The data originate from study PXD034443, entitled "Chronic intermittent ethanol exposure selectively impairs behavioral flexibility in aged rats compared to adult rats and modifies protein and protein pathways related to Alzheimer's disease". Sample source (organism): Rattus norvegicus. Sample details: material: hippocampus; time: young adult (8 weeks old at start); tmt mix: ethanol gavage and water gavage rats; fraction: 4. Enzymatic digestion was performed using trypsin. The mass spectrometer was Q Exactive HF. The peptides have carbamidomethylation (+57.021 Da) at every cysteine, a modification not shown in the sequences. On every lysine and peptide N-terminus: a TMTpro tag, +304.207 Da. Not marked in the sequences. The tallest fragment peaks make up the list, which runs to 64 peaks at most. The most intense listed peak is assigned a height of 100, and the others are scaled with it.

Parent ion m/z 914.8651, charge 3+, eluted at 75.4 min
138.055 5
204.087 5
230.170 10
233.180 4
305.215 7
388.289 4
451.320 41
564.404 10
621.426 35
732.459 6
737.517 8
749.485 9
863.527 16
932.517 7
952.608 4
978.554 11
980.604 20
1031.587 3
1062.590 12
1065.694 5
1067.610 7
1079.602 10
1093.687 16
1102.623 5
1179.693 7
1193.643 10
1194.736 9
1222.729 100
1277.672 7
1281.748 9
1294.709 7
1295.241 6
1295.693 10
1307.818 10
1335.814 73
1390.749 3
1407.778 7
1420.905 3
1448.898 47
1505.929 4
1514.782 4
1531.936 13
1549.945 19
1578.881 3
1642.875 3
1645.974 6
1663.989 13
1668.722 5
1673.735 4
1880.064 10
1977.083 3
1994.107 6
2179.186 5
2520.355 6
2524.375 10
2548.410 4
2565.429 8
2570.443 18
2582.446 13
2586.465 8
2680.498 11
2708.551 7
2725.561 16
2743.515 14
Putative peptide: KGGEIEILTNTDNQGIK
How sure: 0.99
Alternative assignments: none
Modifications: only the fixed ones | Molecular formula: C101[13C]21H207N25[15N]6O38 | Theoretical neutral mass: 2741.5745 Da | Precursor error: -0.4 ppm | Share of listed intensity explained: 69% | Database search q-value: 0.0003 | Protein: IQ motif containing GTPase activating protein 2 (Iqgap2, A0A8I6AM38) | Protein positions: 856-872 | Taxon: Rattus norvegicus
Fragment matches: {"451.320": "y1", "564.404": "y2", "621.426": "y3", "749.485": "y4", "863.527": "y5", "978.554": "y6", "1079.602": "y7", "1193.643": "y8", "1407.778": "y10", "737.517": "b1", "980.604": "b4", "1093.687": "b5", "1222.729": "b6", "1335.814": "b7", "1448.898": "b8", "1549.945": "b9", "1663.989": "b10", "1880.064": "b12", "1994.107": "b13", "2179.186": "b15", "732.459": "y4-NH3", "1277.672": "y9-NH3", "1390.749": "y10-NH3", "1531.936": "b9-H2O", "1645.974": "b10-H2O", "1977.083": "b13-NH3", "952.608": "a4", "1065.694": "a5", "1194.736": "a6", "1307.818": "a7", "1420.905": "a8", "305.215": "cleaved tag"}